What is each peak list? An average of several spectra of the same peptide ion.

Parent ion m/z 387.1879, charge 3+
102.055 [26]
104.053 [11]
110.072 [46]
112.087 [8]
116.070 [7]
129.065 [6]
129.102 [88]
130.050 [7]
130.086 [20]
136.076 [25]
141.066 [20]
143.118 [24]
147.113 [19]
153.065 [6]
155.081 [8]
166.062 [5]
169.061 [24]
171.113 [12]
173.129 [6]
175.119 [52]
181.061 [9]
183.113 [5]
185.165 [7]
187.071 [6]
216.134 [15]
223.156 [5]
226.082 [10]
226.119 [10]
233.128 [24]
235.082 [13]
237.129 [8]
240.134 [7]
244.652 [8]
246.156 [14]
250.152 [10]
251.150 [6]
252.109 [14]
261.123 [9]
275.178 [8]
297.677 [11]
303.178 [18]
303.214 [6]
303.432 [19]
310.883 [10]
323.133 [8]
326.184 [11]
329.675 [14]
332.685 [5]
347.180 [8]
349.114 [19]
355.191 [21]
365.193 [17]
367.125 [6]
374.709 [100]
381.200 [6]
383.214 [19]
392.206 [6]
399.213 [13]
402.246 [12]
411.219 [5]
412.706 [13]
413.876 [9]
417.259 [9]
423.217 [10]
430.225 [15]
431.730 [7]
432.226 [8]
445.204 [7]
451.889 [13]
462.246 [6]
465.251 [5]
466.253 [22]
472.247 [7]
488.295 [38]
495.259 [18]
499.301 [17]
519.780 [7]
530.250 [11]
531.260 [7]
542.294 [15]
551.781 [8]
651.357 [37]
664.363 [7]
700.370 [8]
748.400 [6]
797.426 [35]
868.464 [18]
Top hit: E[Glu->pyro-Glu]GENPYANKR
Conf.: near certain, 99%
Competing matches: none
Theoretical neutral mass: 1158.5418 Da
Source protein: GTPase Der (der, P0A6P5)
Protein positions: 459-468
Organism: Escherichia coli
Stretches of unproven order: E1-G2
Explained peaks:
y1: 175.12
y2: 303.21
y3: 417.26
y4: 488.30
y4++: 244.65
y5: 651.36
y5++: 326.18
y6++: 374.71
y7++: 431.73
b2: 169.06
y7-NH3++: 423.22
a2: 141.07
Imm-E: 102.06
Imm-R-NH3: 112.09
Imm-Y: 136.08

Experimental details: In terms of species, the sample is from Escherichia coli. MS/MS fragmentation: HCD.